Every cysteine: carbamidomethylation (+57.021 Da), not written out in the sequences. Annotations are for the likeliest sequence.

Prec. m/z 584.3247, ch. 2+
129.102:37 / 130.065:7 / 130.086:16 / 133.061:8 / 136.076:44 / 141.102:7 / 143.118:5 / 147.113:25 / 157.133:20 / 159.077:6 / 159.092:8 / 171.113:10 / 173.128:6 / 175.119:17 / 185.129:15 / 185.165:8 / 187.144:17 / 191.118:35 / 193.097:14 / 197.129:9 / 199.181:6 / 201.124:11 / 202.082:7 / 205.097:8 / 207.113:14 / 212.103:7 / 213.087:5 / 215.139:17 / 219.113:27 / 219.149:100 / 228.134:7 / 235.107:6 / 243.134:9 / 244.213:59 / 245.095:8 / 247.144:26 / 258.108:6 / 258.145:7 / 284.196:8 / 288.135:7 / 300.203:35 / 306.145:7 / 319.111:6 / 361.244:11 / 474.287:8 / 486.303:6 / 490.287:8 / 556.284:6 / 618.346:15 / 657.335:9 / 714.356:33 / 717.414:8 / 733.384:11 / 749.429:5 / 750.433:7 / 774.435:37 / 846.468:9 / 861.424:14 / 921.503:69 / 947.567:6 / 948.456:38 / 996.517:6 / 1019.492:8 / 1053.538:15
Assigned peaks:
219.15  a2+
921.50  y8+
129.10  y1-H2O+
774.44  y7+
247.14  b2+
147.11  y1+
130.09  y1-NH3+
618.35  y5+
361.24  y3+
717.41  y6+
490.29  y4+
Candidate: FVFGVQETLK
P(correct): 99%
Molecular formula: C56H86N12O15; Calculated mass: 1166.6336 Da; Error: +1.1 ppm; From protein: Eukaryotic peptide chain release factor subunit 1, putative (EHI_152750, C4LSV8); Residues: 309-318; Protein's organism: Entamoeba histolytica; Neutral mass: 1166.635 Da; Residues whose order the peaks leave open: F1-V2, T8-L9
Probable second peptide in the scan: FASFGTAFYR/2 at m/z 583.79, with y1+ 175.12, b2+ 219.11, b3+ 306.15, y4+ 556.28, y5+ 657.34, y6+ 714.36, y7+ 861.42, y8+ 948.46, y9+ 1019.49

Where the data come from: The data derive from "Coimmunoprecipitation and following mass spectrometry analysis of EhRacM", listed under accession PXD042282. Sample: Entamoeba histolytica HM-1:IMSS. The sample: strain: HM-1:IMSS; material: trophozoites; genotype: empty vector (pEhEx-HA mock); treatment: DSP crosslinking; medium: BIS medium; extract: anti-HA co-immunoprecipitation eluate. Protein digestion was performed with trypsin. The peptides were measured on Orbitrap Fusion Lumos.